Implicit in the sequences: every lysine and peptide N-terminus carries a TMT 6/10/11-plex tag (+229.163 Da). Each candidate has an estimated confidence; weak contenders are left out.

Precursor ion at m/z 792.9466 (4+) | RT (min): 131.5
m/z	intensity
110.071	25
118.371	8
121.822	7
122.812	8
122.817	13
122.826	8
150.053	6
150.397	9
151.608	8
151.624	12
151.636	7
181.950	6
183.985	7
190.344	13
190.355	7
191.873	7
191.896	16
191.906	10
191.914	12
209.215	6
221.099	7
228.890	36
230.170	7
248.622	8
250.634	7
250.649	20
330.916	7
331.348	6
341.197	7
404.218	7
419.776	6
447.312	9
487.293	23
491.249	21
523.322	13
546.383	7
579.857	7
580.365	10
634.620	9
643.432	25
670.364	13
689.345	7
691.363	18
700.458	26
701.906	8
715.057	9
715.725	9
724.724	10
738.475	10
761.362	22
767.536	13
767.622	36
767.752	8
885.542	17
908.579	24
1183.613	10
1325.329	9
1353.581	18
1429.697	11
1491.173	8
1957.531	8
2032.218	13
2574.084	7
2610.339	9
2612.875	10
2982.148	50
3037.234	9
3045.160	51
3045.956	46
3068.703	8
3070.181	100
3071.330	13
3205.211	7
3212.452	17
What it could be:
#1 LNAPIVAHIEDASLM[Oxidation]HGGVINAGPVAK (90%)
Mods: oxidation on M15; Chemical formula: C135[13C]8H236N36[15N]2O40S; Intensity explained: 19%; Source protein: Dihydroorotase (pyrC, A0AAC9LVY6); Residues: 168-194; Measured neutral mass: 3167.757 Da
Peaks accounted for:
ion	m/z
y5	700.46
immonium H	110.07
y4	643.43
b7	908.58
b18+++	691.36
y7	885.54
b8++	523.32
b5	738.48
y2	447.31
b11++	701.91
y3	546.38
b9++	579.86
cleaved tag	230.17

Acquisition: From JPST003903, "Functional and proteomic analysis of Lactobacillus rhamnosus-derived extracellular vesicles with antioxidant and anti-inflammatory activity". The sample was prepared from Lacticaseibacillus rhamnosus. Conditions of this sample: strain: BS-Pro-8 (KCTC 15876BP); material: bacterial vesicles (extracellular vesicles and cell-derived vesicles, pooled); method: TMT 6-plex, nano-LC C18, Orbitrap Exploris 480; tmt channels: extracellular vesicles and cell-derived vesicles. The protease used was trypsin. Fragment ions were generated by HCD.